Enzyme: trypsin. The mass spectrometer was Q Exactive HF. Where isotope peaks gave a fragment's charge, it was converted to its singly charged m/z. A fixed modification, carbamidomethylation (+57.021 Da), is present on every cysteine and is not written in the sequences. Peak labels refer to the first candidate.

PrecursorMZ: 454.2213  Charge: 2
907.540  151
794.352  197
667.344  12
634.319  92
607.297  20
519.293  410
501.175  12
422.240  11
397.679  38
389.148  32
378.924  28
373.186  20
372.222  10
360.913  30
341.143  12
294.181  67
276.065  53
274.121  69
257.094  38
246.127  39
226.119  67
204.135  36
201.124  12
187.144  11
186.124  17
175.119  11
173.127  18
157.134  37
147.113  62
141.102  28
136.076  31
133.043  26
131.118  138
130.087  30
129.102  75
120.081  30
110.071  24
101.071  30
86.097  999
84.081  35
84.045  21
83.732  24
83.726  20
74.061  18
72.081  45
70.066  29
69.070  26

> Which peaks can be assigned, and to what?
147.11 = y1 +K, 294.18 = y2 +F, 422.24 = y3 +Q, 519.29 = y4 +P, 634.32 = y5 +D, 794.35 = y6 +C, 397.68 = y6++, 274.12 = b2 +IC, 389.15 = b3 +D, 129.10 = y1-H2O, 130.09 = y1-NH3, 246.13 = a2, 226.12 = internal-PQ, 276.07 = internal-CD, 341.14 = internal-DPQ, 373.19 = internal-PQF, 501.18 = internal-CDPQ, 70.07 = imm. P, 84.05 = imm. Q-NH3, 84.08 = imm. K-NH3, 86.10 = imm. L/I, 101.07 = imm. Q, 120.08 = imm. F, 133.04 = imm. C(cam)

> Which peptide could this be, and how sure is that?
ICDPQFK, probability 0.99

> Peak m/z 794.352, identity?
The ion y6 accounts for m/z 794.352: the last 6 residues (CDPQFK), charge 1+.